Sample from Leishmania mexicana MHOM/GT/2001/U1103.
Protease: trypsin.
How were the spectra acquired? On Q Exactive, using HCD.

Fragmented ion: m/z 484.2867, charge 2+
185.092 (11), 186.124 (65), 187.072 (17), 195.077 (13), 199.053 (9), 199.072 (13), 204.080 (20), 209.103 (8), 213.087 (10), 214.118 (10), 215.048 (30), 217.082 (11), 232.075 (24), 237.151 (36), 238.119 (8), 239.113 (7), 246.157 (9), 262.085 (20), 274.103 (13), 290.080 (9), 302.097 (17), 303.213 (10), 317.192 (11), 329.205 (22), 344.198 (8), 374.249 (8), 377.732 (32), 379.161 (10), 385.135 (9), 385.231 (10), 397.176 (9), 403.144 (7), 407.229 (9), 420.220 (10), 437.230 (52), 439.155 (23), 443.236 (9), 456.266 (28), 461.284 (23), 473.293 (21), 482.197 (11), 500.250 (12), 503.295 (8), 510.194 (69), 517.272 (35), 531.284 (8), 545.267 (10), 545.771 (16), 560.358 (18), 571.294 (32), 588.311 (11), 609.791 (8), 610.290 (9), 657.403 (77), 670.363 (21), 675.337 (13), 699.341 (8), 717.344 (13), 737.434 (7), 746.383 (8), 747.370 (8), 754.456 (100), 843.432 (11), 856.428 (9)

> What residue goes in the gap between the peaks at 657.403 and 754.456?
The two peaks differ by 97.053; this matches proline (P), residue mass 97.053.

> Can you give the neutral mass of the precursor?
Result 966.559 Da; calc: (m/z − 1.00728) × 2.

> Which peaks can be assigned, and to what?
a2 186.124
b2 214.118
y2 303.213
y6^2+ 329.205
y7^2+ 377.732
y4 461.284
y6 657.403
y7-NH3 737.434
y7 754.456

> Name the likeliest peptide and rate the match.
NVPPVTGKR
Match confidence: firm, 99%
Other candidates: none in contention